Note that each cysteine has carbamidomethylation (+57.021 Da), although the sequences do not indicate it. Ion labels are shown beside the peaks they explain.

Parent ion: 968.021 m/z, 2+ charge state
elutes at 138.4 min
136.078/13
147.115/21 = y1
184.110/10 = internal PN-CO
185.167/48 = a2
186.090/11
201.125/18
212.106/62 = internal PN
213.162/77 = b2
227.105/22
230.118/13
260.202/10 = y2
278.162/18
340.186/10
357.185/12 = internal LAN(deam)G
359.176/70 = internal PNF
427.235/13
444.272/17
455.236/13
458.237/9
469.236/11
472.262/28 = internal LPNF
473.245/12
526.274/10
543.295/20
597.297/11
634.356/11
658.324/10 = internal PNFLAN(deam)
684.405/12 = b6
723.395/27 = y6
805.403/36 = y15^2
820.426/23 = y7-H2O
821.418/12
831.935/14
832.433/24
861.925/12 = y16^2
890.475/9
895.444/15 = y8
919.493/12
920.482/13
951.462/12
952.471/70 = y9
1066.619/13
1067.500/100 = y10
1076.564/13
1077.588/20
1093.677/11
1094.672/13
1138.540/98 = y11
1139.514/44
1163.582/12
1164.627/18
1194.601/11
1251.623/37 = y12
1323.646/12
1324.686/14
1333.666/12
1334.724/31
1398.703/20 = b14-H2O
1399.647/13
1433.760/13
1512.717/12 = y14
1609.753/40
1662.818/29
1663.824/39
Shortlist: {"VILPNFLAN(deam)GGDGFQMIK": "very high, 99%"}
Modified residues: deamidation on N9; Calculated mass: 1933.9972 Da; Explained intensity: 54%; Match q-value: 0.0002; Neutral mass: 1934.027 Da

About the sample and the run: The sample is from Homo sapiens. Conditions of this sample: strain: HK-2; material: cells; treatment: sodium oxalate. Protein cleavage by trypsin. Recorded with HCD fragmentation (instrument: Q Exactive).